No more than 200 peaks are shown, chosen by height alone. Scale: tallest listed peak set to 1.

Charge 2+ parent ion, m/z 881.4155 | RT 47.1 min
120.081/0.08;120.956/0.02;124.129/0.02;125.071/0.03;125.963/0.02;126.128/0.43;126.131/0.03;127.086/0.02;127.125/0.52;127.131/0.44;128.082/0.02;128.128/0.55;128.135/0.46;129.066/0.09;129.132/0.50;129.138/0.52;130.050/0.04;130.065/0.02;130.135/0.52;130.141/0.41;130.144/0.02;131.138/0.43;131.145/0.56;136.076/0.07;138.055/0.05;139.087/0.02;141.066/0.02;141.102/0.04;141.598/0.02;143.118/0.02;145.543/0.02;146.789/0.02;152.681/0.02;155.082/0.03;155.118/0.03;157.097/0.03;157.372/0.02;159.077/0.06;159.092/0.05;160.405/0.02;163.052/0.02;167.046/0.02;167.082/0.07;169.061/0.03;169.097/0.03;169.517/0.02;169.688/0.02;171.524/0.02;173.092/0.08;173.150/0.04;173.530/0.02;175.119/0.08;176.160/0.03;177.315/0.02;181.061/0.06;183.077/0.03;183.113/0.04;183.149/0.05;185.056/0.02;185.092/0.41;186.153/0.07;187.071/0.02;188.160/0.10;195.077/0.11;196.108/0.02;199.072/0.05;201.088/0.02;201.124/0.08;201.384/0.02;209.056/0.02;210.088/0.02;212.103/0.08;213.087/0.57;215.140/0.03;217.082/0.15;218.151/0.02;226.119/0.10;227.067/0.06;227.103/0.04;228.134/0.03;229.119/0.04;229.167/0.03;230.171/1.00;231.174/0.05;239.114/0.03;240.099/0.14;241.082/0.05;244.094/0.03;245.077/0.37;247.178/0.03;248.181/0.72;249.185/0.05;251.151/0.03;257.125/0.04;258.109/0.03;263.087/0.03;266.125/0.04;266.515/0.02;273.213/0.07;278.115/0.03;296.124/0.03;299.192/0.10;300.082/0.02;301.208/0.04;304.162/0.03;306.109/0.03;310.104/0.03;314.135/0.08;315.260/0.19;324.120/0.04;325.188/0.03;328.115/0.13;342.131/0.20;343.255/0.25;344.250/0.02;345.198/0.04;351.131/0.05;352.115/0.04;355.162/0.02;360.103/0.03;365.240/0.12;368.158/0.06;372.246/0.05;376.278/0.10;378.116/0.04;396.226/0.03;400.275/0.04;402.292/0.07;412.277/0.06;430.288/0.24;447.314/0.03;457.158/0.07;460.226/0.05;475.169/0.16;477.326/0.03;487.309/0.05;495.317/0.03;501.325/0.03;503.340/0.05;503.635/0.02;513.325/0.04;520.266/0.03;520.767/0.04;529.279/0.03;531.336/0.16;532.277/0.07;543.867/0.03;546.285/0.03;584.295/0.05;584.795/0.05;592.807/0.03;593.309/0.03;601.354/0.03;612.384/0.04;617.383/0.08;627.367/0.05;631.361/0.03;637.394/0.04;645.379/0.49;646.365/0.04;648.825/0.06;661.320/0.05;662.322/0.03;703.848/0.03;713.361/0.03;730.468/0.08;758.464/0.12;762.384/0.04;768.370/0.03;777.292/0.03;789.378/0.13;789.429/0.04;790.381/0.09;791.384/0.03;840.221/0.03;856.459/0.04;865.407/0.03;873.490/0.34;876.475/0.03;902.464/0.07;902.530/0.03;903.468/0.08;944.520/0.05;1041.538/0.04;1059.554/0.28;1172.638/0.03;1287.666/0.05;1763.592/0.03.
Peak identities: y2 +ED (263.09), y3 +D (378.12), y4 +P (475.17), b1 +(+229.16)-L (343.26), b2 +S (430.29), b3 +T (531.34), b4 +N (645.38), b5 +I (758.46), b6 +D (873.49), b7 +A (944.52), b8 +D (1059.55), b9 +L (1172.64), b10 +D (1287.67), y2-H2O (245.08), y3-H2O (360.10), y4-H2O (457.16), b2-H2O (412.28), b3-H2O (513.33), b4-H2O (627.37), b6-NH3 (856.46), b8-H2O (1041.54), a1 (315.26), a2 (402.29), a3 (503.34), a4 (617.38), a5 (730.47), internal PDE-H2O (324.12), internal DPD (328.12), internal PDE (342.13), whole tag (230.17), tag reporter (126.13), tag reporter (126.13), tag reporter (127.13), tag reporter (127.13), tag reporter (128.13), tag reporter (128.14), tag reporter (129.13), tag reporter (129.14), tag reporter (130.14), tag reporter (130.14), tag reporter (130.14), tag reporter (131.14), tag reporter (131.15), whole tag 13C (231.17)
Rank 1: (+229.16)-LSTNIDADLDPDED - 99%
Chemical formula: C70[13C]4H117N16[15N]O32 | Monoisotopic mass: 1760.8155 Da | Matched intensity: 57% | Bond coverage: 12 of 13 | Measured neutral mass: 1760.816 Da

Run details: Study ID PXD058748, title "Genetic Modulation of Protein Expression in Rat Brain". The sample was sourced from Rattus norvegicus. The sample: material: whole brain. Proteins were digested with trypsin. The instrument in this experiment was Orbitrap Fusion; ions were fragmented by HCD.